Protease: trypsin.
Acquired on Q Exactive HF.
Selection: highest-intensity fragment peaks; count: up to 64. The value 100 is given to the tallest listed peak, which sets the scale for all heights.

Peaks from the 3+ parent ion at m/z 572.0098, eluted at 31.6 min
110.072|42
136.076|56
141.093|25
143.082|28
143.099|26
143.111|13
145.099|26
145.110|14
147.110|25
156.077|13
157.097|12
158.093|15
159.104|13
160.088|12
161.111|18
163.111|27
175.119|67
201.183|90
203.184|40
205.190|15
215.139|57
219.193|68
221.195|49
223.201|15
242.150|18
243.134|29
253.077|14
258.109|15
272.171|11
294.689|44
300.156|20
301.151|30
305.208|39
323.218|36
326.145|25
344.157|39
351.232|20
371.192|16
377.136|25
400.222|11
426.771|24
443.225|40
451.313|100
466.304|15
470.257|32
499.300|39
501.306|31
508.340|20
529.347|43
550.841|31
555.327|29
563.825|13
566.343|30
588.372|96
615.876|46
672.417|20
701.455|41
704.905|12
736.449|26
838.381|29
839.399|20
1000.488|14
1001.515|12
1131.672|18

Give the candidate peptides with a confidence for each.
LEGAIVAEK[+304.2054]PNIR - very high, 99%

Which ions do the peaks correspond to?
175.119: y1, 499.300: y4, 466.304: y5²⁺, 1131.672: y7, 566.343: y7²⁺, 615.876: y8²⁺, 672.417: y9²⁺, 736.449: y11²⁺, 243.134: b2, 300.156: b3, 371.192: b4, 158.093: y1-NH3, 704.905: b11-H2O²⁺, 215.139: a2, 242.150: int. GAI, 258.109: int. EGA

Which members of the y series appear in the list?
y1, y4, y5, y7, y8, y9 and y11.